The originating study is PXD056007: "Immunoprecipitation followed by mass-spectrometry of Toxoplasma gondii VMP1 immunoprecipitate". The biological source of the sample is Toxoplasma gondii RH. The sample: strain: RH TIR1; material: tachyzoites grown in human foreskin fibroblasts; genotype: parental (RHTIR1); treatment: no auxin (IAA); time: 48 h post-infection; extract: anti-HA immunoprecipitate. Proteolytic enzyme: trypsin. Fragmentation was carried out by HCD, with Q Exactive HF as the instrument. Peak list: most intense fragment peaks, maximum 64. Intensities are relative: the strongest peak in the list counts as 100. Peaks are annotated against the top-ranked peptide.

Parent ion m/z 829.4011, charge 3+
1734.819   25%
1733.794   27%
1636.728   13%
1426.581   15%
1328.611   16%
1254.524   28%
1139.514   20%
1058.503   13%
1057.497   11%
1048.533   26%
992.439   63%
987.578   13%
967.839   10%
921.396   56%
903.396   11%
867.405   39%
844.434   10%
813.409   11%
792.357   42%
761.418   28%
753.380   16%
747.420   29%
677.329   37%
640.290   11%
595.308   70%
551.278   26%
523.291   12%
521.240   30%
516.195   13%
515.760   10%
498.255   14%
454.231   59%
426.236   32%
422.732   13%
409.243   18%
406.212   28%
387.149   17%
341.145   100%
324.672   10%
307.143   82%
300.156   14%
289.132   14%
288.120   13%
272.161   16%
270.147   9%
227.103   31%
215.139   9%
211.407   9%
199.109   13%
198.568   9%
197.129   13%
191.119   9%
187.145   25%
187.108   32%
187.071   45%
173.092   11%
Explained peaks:
TA internal 173.092
b2 187.071
LT-CO internal 187.145
LT-H2O internal 197.129
PE-CO internal 199.109
LT internal 215.139
PE internal 227.103
a3 272.161
TAD internal 288.120
y2-H2O 289.132
b3 300.156
y2 307.143
PEN internal 341.145
DK[+27.9949]D internal 387.149
y3 406.212
PPLT internal 409.243
IPEN internal 454.231
PLTAD internal 498.255
EDK[+27.9949]D internal 516.195
y4 521.240
PENLP internal 551.278
PPLTAD internal 595.308
b6 640.290
y5 677.329
b7 753.380
y6 792.357
y15++ 867.405
y7-H2O 903.396
y7 921.396
y8 992.439
y9 1139.514
y10 1254.524
y14 1636.728
y15 1733.794
Best hit: DAIPENLPPLTADFAEDK[+27.9949]DVC[+57.0215]K [90%]
Calculated monoisotopic mass: 2485.1683 Da; Precursor error: +5.3 ppm; Explained intensity: 74%; Cleavages seen: 14 of 21; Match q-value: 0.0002; Species: Bos taurus; Observed mass: 2485.181 Da